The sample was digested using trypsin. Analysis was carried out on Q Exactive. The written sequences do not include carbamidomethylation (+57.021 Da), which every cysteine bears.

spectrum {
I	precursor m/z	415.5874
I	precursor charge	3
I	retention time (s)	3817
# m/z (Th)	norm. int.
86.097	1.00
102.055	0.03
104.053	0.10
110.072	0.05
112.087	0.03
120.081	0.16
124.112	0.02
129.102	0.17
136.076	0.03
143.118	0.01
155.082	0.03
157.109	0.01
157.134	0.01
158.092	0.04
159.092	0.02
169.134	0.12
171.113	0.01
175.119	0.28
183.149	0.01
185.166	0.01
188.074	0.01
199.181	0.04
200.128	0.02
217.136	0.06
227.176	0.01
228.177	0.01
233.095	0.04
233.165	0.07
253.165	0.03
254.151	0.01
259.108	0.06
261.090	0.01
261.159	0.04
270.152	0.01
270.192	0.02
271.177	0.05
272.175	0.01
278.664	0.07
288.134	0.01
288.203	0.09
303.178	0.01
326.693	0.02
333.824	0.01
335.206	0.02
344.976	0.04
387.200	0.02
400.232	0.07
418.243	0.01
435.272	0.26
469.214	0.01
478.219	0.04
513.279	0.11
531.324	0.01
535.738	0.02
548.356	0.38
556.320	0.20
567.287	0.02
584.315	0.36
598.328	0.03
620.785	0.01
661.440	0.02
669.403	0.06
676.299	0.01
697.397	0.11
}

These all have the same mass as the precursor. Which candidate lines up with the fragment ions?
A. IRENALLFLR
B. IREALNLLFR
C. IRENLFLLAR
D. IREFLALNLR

Answer: A
Matched b and y fragment ions: 9 for A, 5 for B, 3 for C and 3 for D.

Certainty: near certain
Marked peaks:
- 86.097: imm L/I
- 548.356: y4
- 584.315: b5
- 175.119: y1
- 435.272: y3
- 556.320: a5
- 120.081: imm F
- 697.397: b6
- 513.279: b4
- 288.203: y2
- 233.165: int(LF-CO)
- 669.403: a6
- 271.177: y2-NH3
- 158.092: y1-NH3
- 261.159: int(LF)
- 199.181: int(LL-CO)
- 112.087: imm R-NH3
- 253.165: b2-NH3
- 102.055: imm E
- 661.440: y5
- 270.192: b2
- 567.287: b5-NH3
- 418.243: y3-NH3
- 157.109: y1-H2O
- 227.176: int(LL)
- 531.324: y4-NH3